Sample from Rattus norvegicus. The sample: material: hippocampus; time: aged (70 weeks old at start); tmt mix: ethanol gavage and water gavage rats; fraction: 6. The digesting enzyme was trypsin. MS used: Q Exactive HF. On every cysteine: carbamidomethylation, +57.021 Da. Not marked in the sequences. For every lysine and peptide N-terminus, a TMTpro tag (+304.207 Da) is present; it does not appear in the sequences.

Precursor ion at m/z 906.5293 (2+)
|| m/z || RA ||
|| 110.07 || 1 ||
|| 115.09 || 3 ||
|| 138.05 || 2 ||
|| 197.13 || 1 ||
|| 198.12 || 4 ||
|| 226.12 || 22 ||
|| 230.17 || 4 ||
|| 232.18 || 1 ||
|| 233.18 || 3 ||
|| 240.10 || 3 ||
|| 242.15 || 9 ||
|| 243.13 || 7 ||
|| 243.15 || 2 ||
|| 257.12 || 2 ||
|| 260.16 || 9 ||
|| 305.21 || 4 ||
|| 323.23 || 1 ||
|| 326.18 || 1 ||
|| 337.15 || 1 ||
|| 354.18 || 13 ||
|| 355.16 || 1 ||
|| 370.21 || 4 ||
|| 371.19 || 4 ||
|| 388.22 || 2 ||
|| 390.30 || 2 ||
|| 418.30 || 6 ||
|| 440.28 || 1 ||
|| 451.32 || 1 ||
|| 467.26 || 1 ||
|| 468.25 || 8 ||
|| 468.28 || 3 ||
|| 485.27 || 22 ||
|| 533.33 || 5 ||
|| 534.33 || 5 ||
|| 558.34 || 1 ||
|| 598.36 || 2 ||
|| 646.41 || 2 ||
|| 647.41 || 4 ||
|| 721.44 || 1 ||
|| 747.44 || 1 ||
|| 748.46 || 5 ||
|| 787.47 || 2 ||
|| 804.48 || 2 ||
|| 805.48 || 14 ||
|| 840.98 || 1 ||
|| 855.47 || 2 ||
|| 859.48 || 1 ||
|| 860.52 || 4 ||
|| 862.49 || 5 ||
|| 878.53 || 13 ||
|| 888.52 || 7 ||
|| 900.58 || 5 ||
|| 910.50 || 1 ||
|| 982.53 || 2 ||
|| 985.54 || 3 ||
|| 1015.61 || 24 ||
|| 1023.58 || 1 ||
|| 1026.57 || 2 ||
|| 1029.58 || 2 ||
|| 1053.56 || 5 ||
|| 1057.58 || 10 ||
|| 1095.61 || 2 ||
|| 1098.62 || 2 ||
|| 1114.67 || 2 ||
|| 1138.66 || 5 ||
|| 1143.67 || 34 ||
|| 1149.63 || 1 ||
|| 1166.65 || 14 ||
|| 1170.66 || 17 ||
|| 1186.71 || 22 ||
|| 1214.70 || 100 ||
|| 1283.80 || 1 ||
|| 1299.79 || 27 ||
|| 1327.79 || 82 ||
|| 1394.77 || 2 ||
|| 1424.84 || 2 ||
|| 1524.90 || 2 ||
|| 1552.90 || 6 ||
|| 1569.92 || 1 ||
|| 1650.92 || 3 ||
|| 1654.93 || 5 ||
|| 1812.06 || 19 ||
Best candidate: YKDQAIPQQL
Probability: 99%
Molecular formula: C70[13C]14H136N16[15N]4O23
Calculated monoisotopic mass: 1811.0438 Da
Matched intensity: 70%
From protein: Stum, mechanosensory transduction mediator homolog (Stum, A0ABK0L417)
Organism: Rattus norvegicus
Residues whose order the peaks leave open: none
Peak annotations: b5+ = 1214.70; b6+ = 1327.79; b4+ = 1143.67; a6+ = 1299.79; b3+ = 1015.61; a5+ = 1186.71; PQ internal = 226.12; y4+ = 485.27; precursor+ = 1812.06; PQQ internal = 354.18; y2+ = 260.16; y2-H2O+ = 242.15; y4-NH3+ = 468.25; y2-NH3+ = 243.13; b8+ = 1552.90; b2+ = 900.58; y3-H2O+ = 370.21; y3-NH3+ = 371.19; whole tag = 305.21; PQ-CO internal = 198.12; b1+ = 468.28; a8+ = 1524.90; y3+ = 388.22; y5+ = 598.36; b7+ = 1424.84; QQ internal = 257.12; b9++ = 840.98; y4-H2O+ = 467.26; a1+ = 440.28; KDQA internal = 747.44